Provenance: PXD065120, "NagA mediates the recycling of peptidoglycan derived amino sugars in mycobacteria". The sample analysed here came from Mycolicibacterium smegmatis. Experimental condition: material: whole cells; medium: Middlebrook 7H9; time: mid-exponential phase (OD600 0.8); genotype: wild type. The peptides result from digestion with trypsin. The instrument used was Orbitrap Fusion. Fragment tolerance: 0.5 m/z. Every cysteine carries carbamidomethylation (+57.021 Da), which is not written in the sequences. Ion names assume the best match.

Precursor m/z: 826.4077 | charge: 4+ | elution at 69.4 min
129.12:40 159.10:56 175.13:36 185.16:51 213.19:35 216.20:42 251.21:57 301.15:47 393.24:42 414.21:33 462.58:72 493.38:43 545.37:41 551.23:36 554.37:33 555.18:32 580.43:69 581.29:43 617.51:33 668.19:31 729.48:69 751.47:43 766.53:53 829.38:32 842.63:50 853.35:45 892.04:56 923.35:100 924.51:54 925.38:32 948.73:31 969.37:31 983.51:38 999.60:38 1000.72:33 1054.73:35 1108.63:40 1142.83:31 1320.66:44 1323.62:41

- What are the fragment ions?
  175.13 -> y1 +R; 493.38 -> y4 +NFG; 580.43 -> y5 +S; 766.53 -> y6 +W; 853.35 -> y7 +S; 1320.66 -> y14; 729.48 -> y15^2 +H; 842.63 -> y17^2 +LL; 892.04 -> y18^2 +V; 948.73 -> y19^2 +I; 251.21 -> b2 +LH; 414.21 -> b3 +Y; 551.23 -> b4 +H; 751.47 -> b6 +EA; 554.37 -> b10^2; 923.35 -> b8 or b17^2; 159.10 -> Imm-W

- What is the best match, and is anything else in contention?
  LHYHEAGDPSAQTIVLLHGGGPGAASWSNFGR
Estimated confidence: very high, 99%
Close rivals: none

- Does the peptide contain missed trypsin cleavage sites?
  Missed cleavages: none.